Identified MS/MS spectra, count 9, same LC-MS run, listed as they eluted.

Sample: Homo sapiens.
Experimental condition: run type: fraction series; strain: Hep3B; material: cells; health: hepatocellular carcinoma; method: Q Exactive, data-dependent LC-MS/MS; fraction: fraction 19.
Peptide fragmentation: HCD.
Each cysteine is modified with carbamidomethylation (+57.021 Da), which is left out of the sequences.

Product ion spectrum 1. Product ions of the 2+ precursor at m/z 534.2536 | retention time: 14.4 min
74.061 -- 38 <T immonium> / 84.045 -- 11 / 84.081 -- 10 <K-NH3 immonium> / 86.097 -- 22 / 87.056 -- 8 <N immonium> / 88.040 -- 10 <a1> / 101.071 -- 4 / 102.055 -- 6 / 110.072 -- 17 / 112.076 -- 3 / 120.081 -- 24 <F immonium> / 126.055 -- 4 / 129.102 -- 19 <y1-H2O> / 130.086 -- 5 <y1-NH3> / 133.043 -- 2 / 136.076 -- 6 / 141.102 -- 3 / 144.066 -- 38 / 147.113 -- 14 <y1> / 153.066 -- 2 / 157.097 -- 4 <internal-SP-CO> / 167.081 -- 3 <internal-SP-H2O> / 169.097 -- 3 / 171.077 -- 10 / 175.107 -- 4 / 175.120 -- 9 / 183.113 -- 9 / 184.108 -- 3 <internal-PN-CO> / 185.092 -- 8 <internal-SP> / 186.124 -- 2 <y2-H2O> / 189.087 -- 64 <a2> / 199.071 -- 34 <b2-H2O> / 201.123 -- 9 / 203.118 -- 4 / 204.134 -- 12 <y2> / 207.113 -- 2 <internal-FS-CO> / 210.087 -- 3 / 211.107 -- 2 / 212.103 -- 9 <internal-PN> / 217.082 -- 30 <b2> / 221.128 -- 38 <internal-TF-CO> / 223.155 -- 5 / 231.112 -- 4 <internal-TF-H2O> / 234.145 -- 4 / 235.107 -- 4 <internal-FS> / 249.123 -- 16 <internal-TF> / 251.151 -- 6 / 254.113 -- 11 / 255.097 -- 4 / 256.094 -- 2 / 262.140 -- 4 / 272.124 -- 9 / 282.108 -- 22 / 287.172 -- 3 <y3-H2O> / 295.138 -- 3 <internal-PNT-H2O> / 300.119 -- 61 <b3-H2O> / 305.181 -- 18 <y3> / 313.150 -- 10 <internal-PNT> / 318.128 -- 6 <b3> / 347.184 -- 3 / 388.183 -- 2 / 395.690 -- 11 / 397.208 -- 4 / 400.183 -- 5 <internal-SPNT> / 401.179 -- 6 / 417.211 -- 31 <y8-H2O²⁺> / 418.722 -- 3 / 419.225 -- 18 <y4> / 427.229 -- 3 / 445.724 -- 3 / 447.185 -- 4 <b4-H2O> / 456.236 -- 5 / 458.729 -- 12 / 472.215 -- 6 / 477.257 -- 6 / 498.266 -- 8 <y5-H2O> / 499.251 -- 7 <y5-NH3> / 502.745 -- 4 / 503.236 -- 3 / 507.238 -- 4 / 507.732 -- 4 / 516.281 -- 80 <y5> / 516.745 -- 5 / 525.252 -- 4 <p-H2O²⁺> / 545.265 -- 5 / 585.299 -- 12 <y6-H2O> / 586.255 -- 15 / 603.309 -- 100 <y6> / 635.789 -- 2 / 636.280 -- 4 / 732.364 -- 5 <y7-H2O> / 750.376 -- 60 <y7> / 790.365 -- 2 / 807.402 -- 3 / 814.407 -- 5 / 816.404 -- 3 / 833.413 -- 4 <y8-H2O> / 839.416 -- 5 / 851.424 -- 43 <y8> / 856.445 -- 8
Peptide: DTTFSPNTGK (99%)
Modifications: none
Explained intensity: 69%

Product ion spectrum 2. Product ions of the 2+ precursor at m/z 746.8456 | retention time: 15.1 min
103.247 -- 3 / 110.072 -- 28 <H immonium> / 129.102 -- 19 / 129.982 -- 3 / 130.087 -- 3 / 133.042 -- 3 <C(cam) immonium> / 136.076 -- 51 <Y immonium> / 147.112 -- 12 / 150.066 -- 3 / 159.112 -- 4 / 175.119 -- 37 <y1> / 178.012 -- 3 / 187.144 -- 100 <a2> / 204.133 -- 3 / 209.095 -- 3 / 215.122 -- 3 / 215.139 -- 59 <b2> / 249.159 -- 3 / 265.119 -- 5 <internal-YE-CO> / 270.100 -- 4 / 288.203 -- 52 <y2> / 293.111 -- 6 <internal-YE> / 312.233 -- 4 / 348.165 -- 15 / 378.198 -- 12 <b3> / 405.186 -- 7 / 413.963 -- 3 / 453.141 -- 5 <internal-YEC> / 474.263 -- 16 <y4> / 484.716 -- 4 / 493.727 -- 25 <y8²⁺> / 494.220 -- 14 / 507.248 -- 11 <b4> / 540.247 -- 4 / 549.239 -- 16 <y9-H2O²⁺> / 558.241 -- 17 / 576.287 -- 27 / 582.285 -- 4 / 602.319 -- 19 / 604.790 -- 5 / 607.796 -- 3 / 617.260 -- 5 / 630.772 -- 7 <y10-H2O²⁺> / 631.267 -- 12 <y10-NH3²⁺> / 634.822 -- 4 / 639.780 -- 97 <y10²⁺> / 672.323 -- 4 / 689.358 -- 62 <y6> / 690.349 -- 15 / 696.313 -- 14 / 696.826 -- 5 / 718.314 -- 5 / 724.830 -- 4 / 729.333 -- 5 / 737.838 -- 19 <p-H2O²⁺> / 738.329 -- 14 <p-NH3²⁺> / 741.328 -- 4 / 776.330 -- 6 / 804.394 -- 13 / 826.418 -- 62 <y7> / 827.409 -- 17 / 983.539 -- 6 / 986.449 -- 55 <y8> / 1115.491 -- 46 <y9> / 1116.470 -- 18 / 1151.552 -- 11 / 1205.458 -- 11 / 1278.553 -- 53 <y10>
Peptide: TLYECHSQGEIR (99%)
Modifications: only the fixed ones
Explained intensity: 72%

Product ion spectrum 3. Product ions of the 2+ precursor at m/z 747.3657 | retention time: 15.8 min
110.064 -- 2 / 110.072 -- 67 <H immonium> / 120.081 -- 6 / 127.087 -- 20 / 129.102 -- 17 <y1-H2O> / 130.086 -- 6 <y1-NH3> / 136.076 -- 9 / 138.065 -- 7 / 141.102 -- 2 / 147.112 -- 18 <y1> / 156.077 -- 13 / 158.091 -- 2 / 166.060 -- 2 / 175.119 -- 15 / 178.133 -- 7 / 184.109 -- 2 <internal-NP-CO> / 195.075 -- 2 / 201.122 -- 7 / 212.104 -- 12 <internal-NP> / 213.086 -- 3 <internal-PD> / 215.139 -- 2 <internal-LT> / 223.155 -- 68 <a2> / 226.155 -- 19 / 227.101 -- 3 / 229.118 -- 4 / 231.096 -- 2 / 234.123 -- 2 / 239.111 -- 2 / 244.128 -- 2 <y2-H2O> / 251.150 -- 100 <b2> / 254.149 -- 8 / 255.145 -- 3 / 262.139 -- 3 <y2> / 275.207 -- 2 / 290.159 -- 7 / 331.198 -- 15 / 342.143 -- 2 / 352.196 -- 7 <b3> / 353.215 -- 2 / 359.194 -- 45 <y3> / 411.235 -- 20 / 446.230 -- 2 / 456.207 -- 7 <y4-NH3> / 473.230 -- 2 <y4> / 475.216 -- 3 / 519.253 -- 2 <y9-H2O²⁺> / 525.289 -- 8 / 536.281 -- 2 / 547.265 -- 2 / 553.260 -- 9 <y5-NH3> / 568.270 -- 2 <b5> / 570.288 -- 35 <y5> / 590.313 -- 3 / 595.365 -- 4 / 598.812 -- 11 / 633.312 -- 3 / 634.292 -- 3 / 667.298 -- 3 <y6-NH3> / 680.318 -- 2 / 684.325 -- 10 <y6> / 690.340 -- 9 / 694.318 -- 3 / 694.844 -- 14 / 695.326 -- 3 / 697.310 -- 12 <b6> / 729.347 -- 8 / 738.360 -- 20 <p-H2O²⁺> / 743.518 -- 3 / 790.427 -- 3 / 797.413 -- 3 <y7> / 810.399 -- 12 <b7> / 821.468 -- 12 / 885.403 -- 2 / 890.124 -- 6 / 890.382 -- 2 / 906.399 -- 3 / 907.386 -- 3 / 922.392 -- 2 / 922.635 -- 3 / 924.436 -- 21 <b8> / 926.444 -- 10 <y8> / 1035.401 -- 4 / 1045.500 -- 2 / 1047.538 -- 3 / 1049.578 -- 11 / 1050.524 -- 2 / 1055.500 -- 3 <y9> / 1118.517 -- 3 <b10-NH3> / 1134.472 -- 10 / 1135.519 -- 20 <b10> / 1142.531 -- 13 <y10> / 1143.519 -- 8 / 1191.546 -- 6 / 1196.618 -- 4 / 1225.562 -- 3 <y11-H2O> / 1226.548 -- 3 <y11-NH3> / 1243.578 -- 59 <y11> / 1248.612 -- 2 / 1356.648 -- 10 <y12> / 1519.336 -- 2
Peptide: HLTSEELNPNPDK (99%)
Modifications: none
Explained intensity: 63%

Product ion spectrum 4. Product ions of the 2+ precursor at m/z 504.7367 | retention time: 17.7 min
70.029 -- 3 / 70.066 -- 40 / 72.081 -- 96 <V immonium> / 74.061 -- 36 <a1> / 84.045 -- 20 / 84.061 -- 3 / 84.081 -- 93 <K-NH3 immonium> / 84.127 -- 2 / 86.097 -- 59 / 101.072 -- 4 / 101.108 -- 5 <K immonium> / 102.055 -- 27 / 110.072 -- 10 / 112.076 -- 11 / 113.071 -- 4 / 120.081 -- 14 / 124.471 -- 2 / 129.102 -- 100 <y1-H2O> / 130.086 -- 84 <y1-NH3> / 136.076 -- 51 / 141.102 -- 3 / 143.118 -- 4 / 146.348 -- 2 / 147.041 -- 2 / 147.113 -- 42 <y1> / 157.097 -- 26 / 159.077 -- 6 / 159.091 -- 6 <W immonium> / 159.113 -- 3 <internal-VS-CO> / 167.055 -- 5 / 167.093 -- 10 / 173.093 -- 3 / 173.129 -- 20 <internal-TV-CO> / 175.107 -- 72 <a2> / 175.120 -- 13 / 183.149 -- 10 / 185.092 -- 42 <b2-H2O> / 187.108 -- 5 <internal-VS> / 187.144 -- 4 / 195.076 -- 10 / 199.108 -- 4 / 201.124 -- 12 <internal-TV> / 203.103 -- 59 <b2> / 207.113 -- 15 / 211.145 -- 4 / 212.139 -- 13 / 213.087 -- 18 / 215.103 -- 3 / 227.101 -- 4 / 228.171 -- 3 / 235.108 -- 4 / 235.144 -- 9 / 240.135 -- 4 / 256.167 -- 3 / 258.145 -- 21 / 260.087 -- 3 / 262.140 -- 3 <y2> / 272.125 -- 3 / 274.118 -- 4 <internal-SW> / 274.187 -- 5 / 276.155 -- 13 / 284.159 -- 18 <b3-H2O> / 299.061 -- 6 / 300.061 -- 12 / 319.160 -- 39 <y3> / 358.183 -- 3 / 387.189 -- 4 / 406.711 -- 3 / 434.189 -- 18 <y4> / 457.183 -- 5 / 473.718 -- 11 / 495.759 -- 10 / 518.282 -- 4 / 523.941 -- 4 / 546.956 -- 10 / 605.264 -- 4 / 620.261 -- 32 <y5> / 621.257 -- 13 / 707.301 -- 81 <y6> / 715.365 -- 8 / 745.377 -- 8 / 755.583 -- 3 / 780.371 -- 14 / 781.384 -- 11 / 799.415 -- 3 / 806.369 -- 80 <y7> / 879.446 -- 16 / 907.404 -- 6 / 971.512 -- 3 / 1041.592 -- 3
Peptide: TTVSWDGDK (99%)
Modifications: none
Explained intensity: 60%

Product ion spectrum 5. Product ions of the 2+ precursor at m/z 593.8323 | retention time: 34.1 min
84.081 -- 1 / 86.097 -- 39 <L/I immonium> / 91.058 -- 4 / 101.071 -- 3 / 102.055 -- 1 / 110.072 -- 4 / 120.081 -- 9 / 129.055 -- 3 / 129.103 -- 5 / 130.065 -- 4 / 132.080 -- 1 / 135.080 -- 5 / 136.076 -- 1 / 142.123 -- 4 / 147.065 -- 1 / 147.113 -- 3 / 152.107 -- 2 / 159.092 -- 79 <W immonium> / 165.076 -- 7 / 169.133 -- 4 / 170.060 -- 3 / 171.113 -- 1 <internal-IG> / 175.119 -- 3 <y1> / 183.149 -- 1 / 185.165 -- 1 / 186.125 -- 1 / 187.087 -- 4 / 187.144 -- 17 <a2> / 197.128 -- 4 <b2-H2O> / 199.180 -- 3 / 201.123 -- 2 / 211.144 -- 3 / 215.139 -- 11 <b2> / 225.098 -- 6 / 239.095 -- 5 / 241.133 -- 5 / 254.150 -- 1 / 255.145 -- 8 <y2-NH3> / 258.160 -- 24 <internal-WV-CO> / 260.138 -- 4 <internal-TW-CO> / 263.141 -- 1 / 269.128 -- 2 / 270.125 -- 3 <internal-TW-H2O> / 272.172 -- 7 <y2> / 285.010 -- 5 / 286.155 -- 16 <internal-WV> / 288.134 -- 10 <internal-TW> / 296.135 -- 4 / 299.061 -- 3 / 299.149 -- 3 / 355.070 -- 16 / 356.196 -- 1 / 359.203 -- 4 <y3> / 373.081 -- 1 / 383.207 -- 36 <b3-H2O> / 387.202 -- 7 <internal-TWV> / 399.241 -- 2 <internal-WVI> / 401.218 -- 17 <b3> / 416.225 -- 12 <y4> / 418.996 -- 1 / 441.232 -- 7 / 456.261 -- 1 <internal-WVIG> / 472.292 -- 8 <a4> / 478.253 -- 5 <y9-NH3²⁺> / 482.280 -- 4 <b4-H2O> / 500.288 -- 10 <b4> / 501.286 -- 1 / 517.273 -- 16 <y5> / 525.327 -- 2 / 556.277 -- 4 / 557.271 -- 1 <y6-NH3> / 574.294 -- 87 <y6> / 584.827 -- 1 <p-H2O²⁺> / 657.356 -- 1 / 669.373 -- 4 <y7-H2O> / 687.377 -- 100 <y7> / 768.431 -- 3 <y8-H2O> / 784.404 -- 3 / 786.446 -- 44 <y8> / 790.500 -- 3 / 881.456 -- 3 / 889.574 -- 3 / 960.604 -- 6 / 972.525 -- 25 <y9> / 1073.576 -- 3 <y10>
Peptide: LTWVIGTGSPR (99%)
Modifications: none
Explained intensity: 78%

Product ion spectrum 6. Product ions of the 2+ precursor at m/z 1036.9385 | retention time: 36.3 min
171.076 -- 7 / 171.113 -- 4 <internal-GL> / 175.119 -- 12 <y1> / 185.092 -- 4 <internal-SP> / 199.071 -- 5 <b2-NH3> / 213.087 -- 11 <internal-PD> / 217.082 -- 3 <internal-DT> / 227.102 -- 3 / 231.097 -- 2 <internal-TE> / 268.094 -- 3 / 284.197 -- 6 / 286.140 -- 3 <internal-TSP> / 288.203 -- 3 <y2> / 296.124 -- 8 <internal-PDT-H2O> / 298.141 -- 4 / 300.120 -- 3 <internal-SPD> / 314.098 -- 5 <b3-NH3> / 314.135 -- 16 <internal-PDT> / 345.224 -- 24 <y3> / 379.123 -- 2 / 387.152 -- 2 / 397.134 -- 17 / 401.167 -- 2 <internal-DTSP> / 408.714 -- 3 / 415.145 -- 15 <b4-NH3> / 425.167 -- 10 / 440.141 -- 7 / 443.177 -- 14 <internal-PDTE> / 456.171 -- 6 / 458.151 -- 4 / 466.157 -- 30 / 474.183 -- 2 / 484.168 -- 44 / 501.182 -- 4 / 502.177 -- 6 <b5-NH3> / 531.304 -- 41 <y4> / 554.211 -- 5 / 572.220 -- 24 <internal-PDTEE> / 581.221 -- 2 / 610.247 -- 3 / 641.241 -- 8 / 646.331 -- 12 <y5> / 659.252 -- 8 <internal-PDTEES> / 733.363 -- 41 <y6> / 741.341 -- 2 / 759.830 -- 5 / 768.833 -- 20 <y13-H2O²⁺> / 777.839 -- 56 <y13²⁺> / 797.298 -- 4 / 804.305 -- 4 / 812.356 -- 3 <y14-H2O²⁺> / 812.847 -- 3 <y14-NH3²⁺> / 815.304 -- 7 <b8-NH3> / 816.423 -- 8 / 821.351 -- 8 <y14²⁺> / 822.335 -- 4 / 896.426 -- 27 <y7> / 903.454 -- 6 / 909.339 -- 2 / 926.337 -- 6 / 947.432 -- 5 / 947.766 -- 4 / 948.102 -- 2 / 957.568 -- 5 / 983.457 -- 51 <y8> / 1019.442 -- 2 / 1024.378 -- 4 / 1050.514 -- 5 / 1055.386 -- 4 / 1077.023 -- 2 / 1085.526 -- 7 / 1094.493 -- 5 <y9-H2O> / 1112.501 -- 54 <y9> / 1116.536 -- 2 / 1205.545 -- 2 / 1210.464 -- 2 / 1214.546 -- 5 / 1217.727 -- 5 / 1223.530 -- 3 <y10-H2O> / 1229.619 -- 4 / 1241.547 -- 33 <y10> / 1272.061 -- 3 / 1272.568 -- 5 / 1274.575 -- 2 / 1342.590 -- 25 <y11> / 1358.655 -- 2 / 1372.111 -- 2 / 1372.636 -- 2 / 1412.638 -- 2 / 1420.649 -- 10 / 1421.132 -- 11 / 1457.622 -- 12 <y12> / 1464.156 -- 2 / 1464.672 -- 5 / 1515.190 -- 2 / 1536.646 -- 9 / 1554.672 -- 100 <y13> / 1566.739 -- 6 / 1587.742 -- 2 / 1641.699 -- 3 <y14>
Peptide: QSDTSPDTEESYSDWGLR (99%)
Modifications: none
Explained intensity: 67%

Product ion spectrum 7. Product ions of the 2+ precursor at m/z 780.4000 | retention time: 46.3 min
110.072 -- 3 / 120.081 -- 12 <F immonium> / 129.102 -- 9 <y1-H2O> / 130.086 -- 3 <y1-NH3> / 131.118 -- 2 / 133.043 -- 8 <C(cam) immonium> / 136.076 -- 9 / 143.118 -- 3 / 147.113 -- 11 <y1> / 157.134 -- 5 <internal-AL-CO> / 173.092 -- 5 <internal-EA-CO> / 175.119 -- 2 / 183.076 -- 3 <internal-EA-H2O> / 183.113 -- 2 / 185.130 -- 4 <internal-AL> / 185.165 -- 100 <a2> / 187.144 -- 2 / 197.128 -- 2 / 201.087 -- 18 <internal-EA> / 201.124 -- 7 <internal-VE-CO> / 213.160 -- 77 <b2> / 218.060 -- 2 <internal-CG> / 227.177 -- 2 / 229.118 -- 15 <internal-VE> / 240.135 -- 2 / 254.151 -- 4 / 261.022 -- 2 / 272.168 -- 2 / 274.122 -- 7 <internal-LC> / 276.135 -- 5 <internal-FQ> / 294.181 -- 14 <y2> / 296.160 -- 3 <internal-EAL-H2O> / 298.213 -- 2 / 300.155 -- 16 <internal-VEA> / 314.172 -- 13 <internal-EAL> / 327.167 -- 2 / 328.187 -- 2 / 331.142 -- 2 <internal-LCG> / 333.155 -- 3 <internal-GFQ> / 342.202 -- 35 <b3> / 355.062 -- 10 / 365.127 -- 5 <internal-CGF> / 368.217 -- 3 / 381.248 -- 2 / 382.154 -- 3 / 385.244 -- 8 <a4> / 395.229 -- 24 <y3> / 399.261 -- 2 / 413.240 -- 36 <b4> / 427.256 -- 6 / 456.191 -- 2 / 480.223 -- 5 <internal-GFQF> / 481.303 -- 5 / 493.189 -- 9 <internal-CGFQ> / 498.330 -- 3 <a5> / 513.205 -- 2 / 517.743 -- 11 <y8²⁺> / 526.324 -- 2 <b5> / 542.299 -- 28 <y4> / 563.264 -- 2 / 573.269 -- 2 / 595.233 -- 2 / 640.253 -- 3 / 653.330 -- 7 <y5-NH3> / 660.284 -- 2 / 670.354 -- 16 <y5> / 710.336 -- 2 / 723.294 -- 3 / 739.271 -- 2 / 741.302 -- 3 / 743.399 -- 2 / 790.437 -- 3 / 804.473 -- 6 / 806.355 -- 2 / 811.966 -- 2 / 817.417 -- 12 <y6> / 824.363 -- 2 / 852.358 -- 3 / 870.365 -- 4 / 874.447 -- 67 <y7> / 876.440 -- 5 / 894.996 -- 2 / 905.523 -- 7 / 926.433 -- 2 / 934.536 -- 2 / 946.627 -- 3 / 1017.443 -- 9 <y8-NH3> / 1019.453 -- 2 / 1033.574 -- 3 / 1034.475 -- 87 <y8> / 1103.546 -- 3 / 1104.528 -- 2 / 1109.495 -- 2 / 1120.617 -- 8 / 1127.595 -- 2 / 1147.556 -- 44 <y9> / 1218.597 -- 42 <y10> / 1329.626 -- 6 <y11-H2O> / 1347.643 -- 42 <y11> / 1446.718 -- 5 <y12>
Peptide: LVEALCGFQFTFK (99%)
Modifications: only the fixed ones
Explained intensity: 84%

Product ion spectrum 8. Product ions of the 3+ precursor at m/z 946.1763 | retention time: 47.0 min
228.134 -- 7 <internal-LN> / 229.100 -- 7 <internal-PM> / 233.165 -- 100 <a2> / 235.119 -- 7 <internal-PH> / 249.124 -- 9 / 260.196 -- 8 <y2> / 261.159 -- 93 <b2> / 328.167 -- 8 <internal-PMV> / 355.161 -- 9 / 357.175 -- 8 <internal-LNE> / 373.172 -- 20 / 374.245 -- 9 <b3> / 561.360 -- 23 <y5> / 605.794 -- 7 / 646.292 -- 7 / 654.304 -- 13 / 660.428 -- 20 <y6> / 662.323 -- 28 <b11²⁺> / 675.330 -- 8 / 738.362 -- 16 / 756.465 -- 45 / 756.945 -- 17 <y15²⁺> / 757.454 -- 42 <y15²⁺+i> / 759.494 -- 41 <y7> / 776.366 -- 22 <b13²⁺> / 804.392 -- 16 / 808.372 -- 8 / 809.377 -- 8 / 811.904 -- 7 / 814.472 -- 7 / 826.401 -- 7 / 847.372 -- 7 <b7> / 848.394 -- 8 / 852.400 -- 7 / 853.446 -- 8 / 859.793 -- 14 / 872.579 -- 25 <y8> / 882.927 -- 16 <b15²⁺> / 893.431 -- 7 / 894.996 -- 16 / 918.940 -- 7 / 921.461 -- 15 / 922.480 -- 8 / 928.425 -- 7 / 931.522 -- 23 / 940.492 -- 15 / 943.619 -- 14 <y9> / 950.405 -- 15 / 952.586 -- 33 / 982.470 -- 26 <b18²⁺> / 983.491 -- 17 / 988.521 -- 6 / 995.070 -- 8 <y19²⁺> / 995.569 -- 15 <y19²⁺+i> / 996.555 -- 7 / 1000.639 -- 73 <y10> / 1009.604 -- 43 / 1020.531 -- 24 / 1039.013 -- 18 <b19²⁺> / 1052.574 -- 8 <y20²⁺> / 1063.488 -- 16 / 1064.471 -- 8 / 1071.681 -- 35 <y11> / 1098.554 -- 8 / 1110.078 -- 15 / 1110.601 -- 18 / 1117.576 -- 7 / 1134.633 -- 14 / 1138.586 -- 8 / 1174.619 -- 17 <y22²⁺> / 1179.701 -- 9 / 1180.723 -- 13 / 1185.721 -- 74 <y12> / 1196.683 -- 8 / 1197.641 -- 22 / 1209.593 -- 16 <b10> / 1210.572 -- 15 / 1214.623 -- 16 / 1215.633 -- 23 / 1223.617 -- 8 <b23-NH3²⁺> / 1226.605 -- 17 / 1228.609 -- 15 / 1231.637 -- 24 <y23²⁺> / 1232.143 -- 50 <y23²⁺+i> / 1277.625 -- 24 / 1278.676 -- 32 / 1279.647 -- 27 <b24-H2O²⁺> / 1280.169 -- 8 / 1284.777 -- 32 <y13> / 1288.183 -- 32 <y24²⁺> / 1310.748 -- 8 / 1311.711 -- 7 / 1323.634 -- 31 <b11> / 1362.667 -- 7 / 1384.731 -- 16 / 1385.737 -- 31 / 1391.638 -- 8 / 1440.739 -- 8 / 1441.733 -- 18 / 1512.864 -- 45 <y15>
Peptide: LFLNEDDKPHNPMVNAGAIVVTSLIK with an M+1 precursor (90%)
Modifications: none
Explained intensity: 55%

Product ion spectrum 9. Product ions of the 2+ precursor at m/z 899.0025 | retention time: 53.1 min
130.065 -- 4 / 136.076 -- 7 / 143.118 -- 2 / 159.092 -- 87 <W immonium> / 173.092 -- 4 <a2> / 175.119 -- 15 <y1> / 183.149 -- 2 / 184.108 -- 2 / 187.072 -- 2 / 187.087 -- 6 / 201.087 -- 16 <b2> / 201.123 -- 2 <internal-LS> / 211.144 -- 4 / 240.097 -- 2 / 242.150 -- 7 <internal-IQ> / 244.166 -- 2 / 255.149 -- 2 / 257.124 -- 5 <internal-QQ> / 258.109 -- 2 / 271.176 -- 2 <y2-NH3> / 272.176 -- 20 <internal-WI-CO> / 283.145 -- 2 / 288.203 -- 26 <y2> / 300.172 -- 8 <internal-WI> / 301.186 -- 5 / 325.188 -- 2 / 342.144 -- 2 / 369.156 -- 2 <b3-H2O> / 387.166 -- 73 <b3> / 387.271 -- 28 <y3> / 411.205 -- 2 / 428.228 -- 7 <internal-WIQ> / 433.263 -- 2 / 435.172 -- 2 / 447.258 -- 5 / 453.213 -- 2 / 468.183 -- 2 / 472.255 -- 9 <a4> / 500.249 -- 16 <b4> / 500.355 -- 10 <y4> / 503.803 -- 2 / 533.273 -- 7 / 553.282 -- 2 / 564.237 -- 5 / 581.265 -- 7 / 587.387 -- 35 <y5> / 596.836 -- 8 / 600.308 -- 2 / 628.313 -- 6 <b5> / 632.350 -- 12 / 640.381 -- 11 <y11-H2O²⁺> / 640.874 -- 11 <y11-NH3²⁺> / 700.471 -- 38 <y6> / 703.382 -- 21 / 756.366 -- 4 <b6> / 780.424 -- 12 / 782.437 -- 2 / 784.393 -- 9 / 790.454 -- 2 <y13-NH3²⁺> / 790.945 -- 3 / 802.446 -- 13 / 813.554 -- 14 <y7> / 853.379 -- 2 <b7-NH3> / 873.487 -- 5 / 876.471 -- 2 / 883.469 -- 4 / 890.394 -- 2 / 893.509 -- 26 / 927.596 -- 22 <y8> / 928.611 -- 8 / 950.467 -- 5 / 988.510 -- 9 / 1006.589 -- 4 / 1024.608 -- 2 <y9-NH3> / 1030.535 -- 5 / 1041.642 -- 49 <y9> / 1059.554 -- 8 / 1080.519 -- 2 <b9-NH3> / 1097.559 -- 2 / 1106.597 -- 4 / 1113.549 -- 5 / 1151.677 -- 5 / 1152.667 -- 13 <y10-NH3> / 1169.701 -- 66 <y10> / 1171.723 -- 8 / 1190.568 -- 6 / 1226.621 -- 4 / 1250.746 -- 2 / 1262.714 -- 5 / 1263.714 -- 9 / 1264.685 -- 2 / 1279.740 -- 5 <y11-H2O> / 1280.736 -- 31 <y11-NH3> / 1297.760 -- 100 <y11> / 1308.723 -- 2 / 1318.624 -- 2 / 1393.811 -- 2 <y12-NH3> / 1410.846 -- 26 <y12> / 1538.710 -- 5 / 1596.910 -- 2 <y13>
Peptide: AEWIQQNNILSIVLR (99%)
Modifications: none
Explained intensity: 72%